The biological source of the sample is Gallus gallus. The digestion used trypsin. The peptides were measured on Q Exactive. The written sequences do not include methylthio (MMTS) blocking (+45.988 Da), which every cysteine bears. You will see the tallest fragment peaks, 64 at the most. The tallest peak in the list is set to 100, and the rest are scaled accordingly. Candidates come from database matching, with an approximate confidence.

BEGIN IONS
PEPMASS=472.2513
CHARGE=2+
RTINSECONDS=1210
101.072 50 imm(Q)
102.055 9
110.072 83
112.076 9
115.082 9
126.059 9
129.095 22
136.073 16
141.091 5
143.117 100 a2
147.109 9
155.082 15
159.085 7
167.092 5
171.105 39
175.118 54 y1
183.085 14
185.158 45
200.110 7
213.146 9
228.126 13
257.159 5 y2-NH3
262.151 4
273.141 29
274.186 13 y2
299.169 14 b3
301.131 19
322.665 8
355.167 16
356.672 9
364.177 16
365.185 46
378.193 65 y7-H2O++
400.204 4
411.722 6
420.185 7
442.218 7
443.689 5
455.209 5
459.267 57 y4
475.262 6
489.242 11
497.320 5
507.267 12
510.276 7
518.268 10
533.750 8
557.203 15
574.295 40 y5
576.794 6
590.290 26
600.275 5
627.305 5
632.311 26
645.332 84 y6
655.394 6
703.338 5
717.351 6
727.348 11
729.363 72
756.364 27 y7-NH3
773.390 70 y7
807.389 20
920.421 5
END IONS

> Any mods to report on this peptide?
No, nothing to report.

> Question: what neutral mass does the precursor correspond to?
A neutral mass of 942.488 Da follows from (m/z − 1.00728) × 2.

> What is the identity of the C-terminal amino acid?
Residue: arginine (R).

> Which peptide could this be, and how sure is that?
AVQADGQVR [very high, 99%]

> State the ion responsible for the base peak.
m/z 143.117 is assigned as a2, that is, the first 2 residues (AV), charge 1+, minus CO.

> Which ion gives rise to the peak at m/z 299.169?
m/z 299.169 is due to b3, that is, the first 3 residues (AVQ), charge 1+.

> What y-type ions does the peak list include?
y1, y2, y4, y5, y6 and y7.